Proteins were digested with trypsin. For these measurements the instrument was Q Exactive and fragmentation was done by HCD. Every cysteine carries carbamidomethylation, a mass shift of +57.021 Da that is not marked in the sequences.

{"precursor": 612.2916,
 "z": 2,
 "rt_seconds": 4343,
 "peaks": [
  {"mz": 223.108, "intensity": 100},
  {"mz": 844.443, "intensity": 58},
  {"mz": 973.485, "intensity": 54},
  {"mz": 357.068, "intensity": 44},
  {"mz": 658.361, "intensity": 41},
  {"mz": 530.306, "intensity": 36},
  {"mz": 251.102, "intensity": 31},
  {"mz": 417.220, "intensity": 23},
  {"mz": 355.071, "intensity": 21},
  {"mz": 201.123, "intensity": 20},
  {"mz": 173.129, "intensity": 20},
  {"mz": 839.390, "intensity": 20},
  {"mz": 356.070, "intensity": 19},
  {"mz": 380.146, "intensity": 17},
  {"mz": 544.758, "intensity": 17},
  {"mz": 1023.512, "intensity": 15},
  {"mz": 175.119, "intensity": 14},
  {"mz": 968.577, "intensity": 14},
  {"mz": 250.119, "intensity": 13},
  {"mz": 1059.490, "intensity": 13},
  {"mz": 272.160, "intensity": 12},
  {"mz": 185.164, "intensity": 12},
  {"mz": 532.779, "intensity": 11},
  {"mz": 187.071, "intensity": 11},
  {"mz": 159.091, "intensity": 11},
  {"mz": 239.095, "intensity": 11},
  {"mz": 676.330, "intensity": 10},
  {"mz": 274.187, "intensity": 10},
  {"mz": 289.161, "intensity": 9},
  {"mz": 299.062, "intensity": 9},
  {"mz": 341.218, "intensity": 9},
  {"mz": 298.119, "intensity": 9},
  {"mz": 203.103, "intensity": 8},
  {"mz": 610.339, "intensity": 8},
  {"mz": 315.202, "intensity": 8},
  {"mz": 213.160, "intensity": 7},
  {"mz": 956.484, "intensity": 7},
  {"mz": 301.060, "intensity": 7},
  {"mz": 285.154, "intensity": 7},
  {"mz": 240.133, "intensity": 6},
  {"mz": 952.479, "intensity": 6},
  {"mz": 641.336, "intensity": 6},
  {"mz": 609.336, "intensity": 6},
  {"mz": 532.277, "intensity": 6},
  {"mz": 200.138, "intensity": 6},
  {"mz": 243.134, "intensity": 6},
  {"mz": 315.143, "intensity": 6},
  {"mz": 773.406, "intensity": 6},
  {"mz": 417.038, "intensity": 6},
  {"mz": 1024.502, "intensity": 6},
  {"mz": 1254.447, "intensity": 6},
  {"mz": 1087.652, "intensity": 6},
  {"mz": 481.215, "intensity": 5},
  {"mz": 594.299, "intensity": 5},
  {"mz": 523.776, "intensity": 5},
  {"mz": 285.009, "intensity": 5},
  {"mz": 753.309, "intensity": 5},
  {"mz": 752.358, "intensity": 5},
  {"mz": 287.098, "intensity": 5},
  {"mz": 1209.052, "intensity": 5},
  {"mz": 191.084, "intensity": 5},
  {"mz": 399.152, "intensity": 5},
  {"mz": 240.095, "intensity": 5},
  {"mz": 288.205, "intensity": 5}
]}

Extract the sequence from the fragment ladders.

Charge 2+ and m/z 612.2916 put the neutral mass of the precursor at 1222.569 Da.

y series, C-terminal end first, starting from the mass of water plus a proton (19.018):
y1 175.119: +156.101 = R
y2 289.161: +114.042 = N
y3 417.220: +128.059 = Q
y4 530.306: +113.086 = L/I
y5 658.361: +128.055 = Q
y6 844.443: +186.082 = W
y7 973.485: +129.042 = E
MH+ exceeds the last y ion by 250.09, corresponding to possibly S + Y (order not shown)

In the b series, reading runs from the N-terminus and begins at a proton (1.007):
b2 251.102: +250.095 = possibly S + Y (order not shown)
b3 380.146: +129.044 = E

Reading, N- to C-terminus: <gap 250.095>EWQLQNR (unresolved stretches are given as masses). L stands for leucine or isoleucine, which have the same mass.

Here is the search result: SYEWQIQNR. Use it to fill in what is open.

Gap 250.095 -> SY (250.095)
Calculated mass 1222.573 Da; observed 1222.569 Da.

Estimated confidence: 99%
Assignments: 175.119 -> y1, 289.161 -> y2, 417.220 -> y3, 530.306 -> y4, 658.361 -> y5, 844.443 -> y6, 973.485 -> y7, 251.102 -> b2, 380.146 -> b3, 641.336 -> y5-NH3, 223.108 -> a2, 315.143 -> int WQ, 159.091 -> imm. W